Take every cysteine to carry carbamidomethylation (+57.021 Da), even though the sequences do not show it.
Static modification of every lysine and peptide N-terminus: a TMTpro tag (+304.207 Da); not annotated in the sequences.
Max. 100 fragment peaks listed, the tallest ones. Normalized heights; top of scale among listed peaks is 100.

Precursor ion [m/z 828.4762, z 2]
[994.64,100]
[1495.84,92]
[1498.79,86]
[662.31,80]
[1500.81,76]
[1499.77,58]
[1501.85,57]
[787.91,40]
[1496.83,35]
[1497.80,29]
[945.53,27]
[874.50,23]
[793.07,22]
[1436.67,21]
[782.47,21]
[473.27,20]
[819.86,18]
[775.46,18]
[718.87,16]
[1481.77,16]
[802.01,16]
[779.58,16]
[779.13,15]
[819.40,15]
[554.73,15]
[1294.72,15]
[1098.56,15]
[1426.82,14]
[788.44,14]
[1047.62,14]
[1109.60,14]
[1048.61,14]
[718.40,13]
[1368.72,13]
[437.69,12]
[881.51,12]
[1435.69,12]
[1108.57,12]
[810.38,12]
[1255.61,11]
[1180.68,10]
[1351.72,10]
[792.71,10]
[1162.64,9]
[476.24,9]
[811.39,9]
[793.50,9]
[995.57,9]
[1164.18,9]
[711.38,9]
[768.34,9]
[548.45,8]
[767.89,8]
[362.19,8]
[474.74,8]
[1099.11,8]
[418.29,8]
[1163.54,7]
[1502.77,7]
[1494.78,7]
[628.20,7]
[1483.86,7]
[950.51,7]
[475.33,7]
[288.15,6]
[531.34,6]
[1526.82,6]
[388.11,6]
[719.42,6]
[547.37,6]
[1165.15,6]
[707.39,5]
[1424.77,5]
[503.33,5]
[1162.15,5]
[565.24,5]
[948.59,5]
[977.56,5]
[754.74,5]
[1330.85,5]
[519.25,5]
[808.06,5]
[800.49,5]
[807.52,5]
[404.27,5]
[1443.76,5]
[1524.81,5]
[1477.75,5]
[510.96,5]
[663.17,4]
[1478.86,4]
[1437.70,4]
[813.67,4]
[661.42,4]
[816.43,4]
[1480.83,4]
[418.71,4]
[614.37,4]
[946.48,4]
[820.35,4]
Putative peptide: GNADLVAYFLLR
Conf.: confident, 99%
Other candidates: none in contention
Modified residues: only the fixed ones | Mass error: +0.7 ppm | Explained intensity: 33% | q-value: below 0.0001 | Protein: site-specific DNA-methyltransferase (adenine-specific) (KY5_6035, A0A291QHY2) | Species: Streptomyces formicae | Neutral mass: 1654.938 Da
Assignments: y2 at 288.15, b1 at 362.19, b2 at 476.24, a3 at 519.25, y4-NH3 at 531.34, b3 at 547.37, y4 at 548.45, b4 at 662.31, b4+i at 663.17, y5 at 711.38, b5 at 775.46, y6 at 782.47, precursor-H2O²⁺ at 819.40, b6 at 874.50, y7 at 881.51, b7 at 945.53, b7+i at 946.48, y8-NH3 at 977.56, y8 at 994.64, y8+i at 995.57, b8 at 1108.57, y9 at 1109.60, y10-H2O at 1162.64, y10-H2O+i at 1163.54, y10 at 1180.68, b9 at 1255.61, y11 at 1294.72, b10-NH3 at 1351.72, b10 at 1368.72, b11 at 1481.77

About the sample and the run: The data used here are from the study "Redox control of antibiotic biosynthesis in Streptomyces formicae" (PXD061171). The specimen is from Streptomyces formicae. Conditions of this sample: material: whole-cell biomass; medium: SFM agar; time: 5 days growth. Protease used: trypsin. These are CID spectra acquired on Orbitrap Eclipse. Fragments were measured at unit resolution, so match them within 0.5 m/z.